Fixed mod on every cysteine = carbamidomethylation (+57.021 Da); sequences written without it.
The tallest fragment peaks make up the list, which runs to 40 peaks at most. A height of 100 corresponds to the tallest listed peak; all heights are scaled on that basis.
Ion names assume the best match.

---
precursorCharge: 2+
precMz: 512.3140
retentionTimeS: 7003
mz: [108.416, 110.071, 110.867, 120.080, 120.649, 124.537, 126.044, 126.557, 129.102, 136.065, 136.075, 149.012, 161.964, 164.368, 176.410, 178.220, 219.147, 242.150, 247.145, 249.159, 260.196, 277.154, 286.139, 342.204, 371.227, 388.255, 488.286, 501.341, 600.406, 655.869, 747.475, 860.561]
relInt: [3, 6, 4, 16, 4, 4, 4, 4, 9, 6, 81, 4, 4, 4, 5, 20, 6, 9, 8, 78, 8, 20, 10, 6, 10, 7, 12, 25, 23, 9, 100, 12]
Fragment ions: 260.20 (y2 +LK); 388.26 (y3 +Q); 501.34 (y4 +L); 600.41 (y5 +V); 747.48 (y6 +F); 860.56 (y7 +L); 277.15 (b2 +YL); 129.10 (y1-H2O); 371.23 (y3-NH3); 249.16 (a2); 219.15 (int. FV-CO); 242.15 (int. LQ); 247.15 (int. FV); 488.29 (int. FVLQ); 120.08 (immonium F); 136.08 (immonium Y)
Best match: YLFVLQLK
ID confidence: near certain, 99%
Chemical formula: C52H82N10O11; Mass error: -2.9 ppm; Matched intensity: 81%; Backbone bonds with an ion: 6 of 7; From protein: Band 4.1-like protein 5 (EPB41L5, Q9HCM4); Position in protein: 137-144; Measured neutral mass: 1022.613 Da; Order taken from the database: L7-K8

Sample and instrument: Biological source: Homo sapiens. Experimental condition: material: retinal pigment epithelium, organelle-enriched fraction; clinical group: early AMD (Minnesota Grading System stage 2). For digestion, trypsin was used. Spectrometer: Orbitrap Fusion Lumos.